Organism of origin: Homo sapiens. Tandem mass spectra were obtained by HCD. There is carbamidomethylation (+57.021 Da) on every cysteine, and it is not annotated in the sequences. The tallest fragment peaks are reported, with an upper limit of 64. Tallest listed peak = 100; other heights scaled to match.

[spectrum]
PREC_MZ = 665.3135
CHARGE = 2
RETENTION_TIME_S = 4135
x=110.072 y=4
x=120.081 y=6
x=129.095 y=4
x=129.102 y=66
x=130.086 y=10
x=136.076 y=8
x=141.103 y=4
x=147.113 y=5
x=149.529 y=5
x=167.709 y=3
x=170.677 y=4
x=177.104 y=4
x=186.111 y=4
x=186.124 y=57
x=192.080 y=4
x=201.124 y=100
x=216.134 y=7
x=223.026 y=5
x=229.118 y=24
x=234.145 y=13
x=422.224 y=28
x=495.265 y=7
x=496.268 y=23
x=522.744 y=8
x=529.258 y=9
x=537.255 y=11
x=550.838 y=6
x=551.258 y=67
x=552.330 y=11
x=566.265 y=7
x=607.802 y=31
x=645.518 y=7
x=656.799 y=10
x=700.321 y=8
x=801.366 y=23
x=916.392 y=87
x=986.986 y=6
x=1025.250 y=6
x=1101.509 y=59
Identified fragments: 147.11: y1 +K | 234.15: y2 +S | 422.22: y4 +ST | 537.26: y5 +D | 700.32: y6 +Y | 801.37: y7 +T | 916.39: y8 +D | 522.74: y9++ +K | 1101.51: y10 +G | 551.26: y10++ | 607.80: y11++ +I | 229.12: b2 +DI | 529.26: b5 +GKD | 129.10: y1-H2O | 130.09: y1-NH3 | 216.13: y2-H2O | 201.12: a2 | 656.80: p-NH3++ | 186.12: internal GK | 136.08: imm. Y
Matches:
- DIGKDTYDSTSK, very strong
Modifications: none
Chemical formula: C55H88N14O24
Mass error: +2.1 ppm
Species: Homo sapiens
Observed mass: 1328.612 Da